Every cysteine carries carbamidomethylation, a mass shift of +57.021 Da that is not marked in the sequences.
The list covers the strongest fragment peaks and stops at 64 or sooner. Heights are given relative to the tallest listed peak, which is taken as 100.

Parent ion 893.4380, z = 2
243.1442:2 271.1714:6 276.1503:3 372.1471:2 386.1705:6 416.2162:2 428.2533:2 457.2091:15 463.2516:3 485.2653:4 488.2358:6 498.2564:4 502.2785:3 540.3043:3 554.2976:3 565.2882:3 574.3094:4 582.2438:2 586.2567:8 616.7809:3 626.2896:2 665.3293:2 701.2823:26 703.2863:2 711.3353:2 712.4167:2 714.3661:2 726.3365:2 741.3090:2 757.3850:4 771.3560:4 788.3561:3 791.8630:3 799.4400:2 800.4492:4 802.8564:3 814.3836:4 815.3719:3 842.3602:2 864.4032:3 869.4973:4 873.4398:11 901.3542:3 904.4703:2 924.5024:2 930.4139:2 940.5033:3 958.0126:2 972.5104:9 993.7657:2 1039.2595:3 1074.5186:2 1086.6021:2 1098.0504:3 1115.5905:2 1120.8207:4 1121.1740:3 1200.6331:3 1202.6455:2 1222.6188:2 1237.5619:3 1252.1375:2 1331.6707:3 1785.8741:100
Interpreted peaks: 276.15 = y2, 488.24 = y4, 873.44 = y8, 972.51 = y9, 1200.63 = y11, 665.33 = y12^2, 386.17 = b3, 457.21 = b4, 586.26 = b5, 701.28 = b6, 1785.87 = precursor
Potential peptides: {"(+26.02)-MLDAEDIVGTARPDEK": "90%"}
Mass error: -0.0 ppm
Share of listed intensity explained: 56%
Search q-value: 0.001
Protein match: Alpha-actinin-1 (ACTN1, P12814)
Organism: Homo sapiens
Stretches of unproven order: M1-D3, G9-R12, P13-D14, E15-K16

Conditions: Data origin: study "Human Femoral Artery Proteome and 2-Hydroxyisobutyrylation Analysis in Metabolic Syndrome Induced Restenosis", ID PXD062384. Species of origin: Homo sapiens. Tissue ground in liquid nitrogen, lysed in Triton X-100 buffer with protease inhibitors, acetone precipitated, trypsin digested, reduced and alkylated, desalted on Strata X SPE; Khib peptide enrichment for the modification analysis; timsTOF Pro LC-MS/MS. Cleaved with trypsin. MS used: timsTOF Pro. Peaks come from MaxQuant's processed lists, in which most multiply charged fragments are given as 1+.